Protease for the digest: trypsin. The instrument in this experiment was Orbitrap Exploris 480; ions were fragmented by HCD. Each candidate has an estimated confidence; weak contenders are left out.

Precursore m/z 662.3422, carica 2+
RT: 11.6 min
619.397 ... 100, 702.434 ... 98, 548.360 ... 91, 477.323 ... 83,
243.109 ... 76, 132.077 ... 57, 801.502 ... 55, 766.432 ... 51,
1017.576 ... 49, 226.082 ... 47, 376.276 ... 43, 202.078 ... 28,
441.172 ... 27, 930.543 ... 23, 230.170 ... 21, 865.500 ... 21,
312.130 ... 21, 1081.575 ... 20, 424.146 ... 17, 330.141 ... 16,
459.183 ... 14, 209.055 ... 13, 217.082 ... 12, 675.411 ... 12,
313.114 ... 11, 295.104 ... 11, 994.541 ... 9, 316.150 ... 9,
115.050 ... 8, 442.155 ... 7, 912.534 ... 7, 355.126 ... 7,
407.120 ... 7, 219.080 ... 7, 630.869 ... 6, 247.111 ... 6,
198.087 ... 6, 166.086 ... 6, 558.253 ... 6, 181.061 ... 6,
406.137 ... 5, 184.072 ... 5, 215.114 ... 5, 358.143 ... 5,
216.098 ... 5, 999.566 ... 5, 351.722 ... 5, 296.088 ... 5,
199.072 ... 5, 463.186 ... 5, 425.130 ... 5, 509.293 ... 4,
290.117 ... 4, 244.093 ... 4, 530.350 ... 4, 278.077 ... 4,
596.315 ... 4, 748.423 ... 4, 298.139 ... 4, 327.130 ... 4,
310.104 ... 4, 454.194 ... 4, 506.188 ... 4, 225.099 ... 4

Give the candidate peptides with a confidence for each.
NQSEVM(+15.99)AATK(+229.16)
Est. probability: 0.99
Competing matches: none found

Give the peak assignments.
- 376.276: y1 +K(+229.16)
- 477.323: y2 +T
- 548.360: y3 +A
- 619.397: y4 +A
- 766.432: y5 +M(+15.99)
- 865.500: y6 +V
- 994.541: y7 +E
- 1081.575: y8 +S
- 243.109: b2 +NQ
- 330.141: b3 +S
- 459.183: b4 +E
- 558.253: b5 +V
- 530.350: y3-H2O
- 702.434: y5-CH4SO
- 748.423: y5-H2O
- 801.502: y6-CH4SO
- 930.543: y7-CH4SO
- 1017.576: y8-CH4SO
- 596.315: y9-H2O^2
- 225.099: b2-H2O
- 226.082: b2-NH3
- 312.130: b3-H2O
- 313.114: b3-NH3
- 441.172: b4-H2O
- 442.155: b4-NH3
- 215.114: a2
- 198.087: internal QS-H2O
- 199.072: internal SE-H2O
- 216.098: internal QS
- 217.082: internal SE
- 219.080: internal M(+15.99)A
- 247.111: internal VM(+15.99)
- 290.117: internal M(+15.99)AA
- 298.139: internal SEV-H2O
- 316.150: internal SEV
- 463.186: internal SEVM(+15.99)
- 230.170: whole tag

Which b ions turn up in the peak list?
b2, b3, b4 and b5.

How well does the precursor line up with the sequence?
The calculated m/z comes out at 662.3424, for an error of -0.3 ppm.